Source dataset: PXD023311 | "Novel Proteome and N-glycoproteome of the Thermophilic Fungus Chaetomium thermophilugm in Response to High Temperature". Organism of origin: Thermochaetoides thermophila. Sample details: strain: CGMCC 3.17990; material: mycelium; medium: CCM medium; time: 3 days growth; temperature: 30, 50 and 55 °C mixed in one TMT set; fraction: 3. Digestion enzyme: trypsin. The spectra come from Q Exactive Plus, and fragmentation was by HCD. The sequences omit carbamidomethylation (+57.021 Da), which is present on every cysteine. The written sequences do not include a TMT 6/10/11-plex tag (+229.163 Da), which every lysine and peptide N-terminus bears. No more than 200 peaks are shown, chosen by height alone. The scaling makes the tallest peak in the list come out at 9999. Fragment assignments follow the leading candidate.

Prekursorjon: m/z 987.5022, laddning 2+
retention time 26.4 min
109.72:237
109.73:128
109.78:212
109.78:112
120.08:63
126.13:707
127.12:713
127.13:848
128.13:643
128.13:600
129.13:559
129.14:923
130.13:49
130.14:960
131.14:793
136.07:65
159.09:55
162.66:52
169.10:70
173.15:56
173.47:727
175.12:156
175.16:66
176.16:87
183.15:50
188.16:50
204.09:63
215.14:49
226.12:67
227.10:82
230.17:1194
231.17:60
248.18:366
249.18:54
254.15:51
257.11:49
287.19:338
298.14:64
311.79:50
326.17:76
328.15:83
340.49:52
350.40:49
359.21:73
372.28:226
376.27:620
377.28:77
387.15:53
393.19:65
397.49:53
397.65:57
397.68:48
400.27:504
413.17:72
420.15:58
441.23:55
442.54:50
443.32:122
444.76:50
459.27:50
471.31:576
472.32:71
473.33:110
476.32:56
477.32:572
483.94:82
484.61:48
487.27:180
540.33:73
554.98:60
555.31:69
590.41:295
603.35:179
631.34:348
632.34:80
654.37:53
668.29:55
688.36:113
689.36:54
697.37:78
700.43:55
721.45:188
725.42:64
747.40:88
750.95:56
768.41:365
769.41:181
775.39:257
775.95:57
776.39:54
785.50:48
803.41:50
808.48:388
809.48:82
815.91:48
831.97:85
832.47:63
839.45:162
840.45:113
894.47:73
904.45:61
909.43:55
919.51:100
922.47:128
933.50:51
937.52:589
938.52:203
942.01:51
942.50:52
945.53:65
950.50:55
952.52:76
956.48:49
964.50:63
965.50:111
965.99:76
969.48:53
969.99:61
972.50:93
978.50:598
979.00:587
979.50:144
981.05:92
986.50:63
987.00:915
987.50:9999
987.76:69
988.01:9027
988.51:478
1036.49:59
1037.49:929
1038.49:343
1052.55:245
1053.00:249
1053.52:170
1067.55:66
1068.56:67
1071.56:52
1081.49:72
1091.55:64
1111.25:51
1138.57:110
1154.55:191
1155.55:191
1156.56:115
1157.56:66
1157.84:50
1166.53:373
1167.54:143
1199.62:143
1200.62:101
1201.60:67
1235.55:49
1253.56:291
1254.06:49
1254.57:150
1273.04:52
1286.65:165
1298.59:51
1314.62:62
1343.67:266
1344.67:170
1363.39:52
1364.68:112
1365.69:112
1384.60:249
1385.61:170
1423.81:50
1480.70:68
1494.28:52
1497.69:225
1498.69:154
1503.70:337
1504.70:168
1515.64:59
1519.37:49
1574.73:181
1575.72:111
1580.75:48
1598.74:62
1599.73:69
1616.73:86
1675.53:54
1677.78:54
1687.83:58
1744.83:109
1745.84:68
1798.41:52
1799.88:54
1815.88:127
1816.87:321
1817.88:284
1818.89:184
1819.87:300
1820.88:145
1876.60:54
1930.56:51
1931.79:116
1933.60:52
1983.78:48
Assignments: {"120.08": "immonium F", "126.13": "tag reporter", "127.12": "tag reporter", "127.13": "tag reporter", "128.13": "tag reporter", "128.13": "tag reporter", "129.13": "tag reporter", "129.14": "tag reporter", "130.13": "tag reporter", "130.14": "tag reporter", "131.14": "tag reporter", "215.14": "internal LT", "230.17": "cleaved tag", "231.17": "cleaved tag 13C", "287.19": "b1", "372.28": "a2", "376.27": "y1", "377.28": "y1 13C", "400.27": "b2", "443.32": "a3", "471.31": "b3", "472.32": "b3 13C", "477.32": "y2", "590.41": "y3", "603.35": "a4", "631.34": "b4", "632.34": "b4 13C", "688.36": "b5", "689.36": "b5 13C", "721.45": "y4", "747.40": "a6", "775.39": "b6", "776.39": "b6 13C", "808.48": "y5", "809.48": "y5 13C", "894.47": "a7", "904.45": "b7-H2O", "919.51": "y6-H2O", "922.47": "b7", "937.52": "y6", "938.52": "y6 13C", "978.50": "parent-H2O++", "979.00": "parent-H2O++ 13C", "979.50": "parent-H2O++ 13C2", "987.50": "parent++", "988.01": "parent++ 13C", "988.51": "parent++ 13C2", "1037.49": "b8", "1038.49": "b8 13C", "1052.55": "y7", "1166.53": "b9", "1167.54": "b9 13C", "1199.62": "y8", "1200.62": "y8 13C", "1235.55": "b10-H2O", "1253.56": "b10", "1254.57": "b10 13C", "1286.65": "y9", "1343.67": "y10", "1344.67": "y10 13C", "1384.60": "b11", "1385.61": "b11 13C", "1497.69": "b12", "1498.69": "b12 13C", "1503.70": "y11", "1504.70": "y11 13C", "1574.73": "y12", "1598.74": "b13", "1599.73": "b13 13C", "1687.83": "y13"}
Candidates: {"GLACGSFDESMLTK": "99%"}
Modifications: only the fixed ones; Precursor mass error: -5.3 ppm; Bond coverage: 13 of 13; Source protein: Putative heme binding protein (CTHT_0035090, G0S6P2)